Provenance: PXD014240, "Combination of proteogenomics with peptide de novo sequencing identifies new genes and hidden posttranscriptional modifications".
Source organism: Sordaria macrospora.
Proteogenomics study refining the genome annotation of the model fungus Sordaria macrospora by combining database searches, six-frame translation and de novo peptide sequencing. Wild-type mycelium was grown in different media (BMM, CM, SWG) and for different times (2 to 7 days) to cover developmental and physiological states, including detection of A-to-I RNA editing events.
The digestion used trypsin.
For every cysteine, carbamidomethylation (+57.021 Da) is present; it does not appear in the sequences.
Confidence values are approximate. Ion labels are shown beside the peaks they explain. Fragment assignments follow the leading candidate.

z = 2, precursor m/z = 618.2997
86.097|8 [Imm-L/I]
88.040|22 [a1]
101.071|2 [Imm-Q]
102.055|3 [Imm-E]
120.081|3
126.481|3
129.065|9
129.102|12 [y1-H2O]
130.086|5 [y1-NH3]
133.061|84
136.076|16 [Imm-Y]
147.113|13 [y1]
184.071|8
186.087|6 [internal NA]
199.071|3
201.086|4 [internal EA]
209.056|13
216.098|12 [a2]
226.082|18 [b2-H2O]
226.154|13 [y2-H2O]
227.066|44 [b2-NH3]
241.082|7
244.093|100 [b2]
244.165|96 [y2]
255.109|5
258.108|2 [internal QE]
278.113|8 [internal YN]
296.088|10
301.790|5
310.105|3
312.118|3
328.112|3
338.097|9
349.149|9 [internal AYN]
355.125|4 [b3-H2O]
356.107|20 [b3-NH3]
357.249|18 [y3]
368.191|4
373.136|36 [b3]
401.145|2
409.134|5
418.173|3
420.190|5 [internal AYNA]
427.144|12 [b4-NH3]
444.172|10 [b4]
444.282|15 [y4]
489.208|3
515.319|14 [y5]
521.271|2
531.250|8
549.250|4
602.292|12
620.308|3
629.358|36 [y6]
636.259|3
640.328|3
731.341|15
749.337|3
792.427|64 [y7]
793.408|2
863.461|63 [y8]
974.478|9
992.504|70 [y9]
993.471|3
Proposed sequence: DQEAYNASLPK
Reliability: very high
Formula: C53H82N14O20 | Calculated monoisotopic mass: 1234.5830 Da | Precursor mass error: +1.5 ppm | Intensity explained: 75% | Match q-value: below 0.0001 | Measured neutral mass: 1234.585 Da